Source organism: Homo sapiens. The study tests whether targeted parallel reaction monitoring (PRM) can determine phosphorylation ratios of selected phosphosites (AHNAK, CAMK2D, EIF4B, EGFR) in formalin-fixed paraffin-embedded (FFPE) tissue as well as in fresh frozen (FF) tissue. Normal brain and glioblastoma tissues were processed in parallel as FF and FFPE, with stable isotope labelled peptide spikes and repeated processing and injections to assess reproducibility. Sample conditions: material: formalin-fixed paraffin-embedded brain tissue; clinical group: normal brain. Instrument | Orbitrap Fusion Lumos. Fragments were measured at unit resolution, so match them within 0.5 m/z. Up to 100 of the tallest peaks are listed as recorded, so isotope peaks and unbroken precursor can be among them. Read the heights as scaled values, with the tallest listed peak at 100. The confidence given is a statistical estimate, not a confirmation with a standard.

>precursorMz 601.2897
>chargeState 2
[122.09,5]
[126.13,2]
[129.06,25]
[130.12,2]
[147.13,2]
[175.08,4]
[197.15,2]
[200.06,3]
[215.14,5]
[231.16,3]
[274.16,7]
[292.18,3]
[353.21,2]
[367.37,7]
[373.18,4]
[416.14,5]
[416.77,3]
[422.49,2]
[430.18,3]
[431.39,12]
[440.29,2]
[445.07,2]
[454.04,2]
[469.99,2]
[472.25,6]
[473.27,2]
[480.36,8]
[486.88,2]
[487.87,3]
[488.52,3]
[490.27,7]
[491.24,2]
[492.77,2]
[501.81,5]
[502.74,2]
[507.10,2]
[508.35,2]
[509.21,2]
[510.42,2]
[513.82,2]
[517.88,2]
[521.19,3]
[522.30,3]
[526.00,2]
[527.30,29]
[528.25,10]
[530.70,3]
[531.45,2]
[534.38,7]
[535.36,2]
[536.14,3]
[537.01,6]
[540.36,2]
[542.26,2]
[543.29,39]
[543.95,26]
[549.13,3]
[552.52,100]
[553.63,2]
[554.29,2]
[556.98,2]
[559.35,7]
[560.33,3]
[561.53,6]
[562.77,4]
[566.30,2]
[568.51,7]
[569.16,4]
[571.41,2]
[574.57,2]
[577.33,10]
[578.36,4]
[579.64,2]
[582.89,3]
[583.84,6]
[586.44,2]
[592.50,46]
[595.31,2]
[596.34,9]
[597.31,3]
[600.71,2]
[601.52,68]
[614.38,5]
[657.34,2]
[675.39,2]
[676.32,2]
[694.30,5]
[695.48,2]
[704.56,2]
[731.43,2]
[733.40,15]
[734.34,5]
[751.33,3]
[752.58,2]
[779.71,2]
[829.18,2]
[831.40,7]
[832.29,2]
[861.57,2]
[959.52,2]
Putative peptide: EIKHS[Phospho]PGPTR - 0.99
Modified residues: phosphorylation on S5
Elemental formula: C48H81N16O18P
Calculated monoisotopic mass: 1200.5652 Da
Precursor error: -0.3 ppm
Bonds covered: 6 of 9
Source protein: Optineurin (OPTN, Q96CV9)
Position in protein: 194-203
Taxon: Homo sapiens
Annotation: 175.08 = y1 +R | 373.18 = y3 +PT | 430.18 = y4 +G | 527.30 = y5 +P | 694.30 = y6 +S[Phospho] | 831.40 = y7 +H | 508.35 = b4 | 596.34 = y6-H3PO4 | 676.32 = y6-H2O | 733.40 = y7-H3PO4 | 861.57 = y8-H3PO4 | 431.39 = y8-H3PO4²⁺ | 490.27 = b4-H2O | 577.33 = b5-H3PO4 | 657.34 = b5-H2O | 731.43 = b7-H3PO4 | 215.14 = a2 | 552.52 = prec-H3PO4²⁺ | 592.50 = prec-H2O²⁺ | 528.25 = y5+i | 578.36 = b5-H3PO4+i | 597.31 = y6-H3PO4+i | 695.48 = y6+i | 734.34 = y7-H3PO4+i | 832.29 = y7+i